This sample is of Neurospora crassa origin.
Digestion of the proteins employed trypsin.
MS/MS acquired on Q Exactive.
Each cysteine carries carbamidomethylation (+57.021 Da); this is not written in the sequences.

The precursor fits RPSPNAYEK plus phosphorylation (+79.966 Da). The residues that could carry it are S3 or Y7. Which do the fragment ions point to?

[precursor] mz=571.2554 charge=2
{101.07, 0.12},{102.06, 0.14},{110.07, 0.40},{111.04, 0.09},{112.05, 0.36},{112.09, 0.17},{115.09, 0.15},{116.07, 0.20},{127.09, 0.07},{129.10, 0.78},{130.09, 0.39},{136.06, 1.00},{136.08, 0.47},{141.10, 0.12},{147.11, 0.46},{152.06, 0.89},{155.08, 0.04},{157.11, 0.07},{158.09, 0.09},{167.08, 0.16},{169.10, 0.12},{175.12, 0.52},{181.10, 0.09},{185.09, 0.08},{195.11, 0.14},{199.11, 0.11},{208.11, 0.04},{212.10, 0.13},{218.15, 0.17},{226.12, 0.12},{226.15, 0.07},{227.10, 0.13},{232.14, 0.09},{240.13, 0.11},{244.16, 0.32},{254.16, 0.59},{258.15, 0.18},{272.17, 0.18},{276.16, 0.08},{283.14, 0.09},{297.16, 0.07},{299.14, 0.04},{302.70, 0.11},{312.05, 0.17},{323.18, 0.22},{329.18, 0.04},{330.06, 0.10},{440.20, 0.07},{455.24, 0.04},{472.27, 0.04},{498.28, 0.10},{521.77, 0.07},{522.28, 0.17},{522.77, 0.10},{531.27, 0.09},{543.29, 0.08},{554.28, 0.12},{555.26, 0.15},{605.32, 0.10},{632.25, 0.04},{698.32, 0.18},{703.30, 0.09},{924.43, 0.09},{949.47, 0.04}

Result: site S3, RPS[+79.9663]PNAYEK. The ion evidence from b5 at 632.25 and b6 at 703.30 matches a modified S3 and not a modification on Y7.

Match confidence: very strong, 99%
Labelled peaks:
  147.11 y1
  276.16 y2
  254.16 b2
  632.25 b5
  703.30 b6
  129.10 y1-H2O
  130.09 y1-NH3
  258.15 y2-H2O
  323.18 b3-H3PO4
  605.32 b6-H3PO4
  283.14 internal PNA
  102.06 imm. E
  112.09 imm. R-NH3
  136.08 imm. Y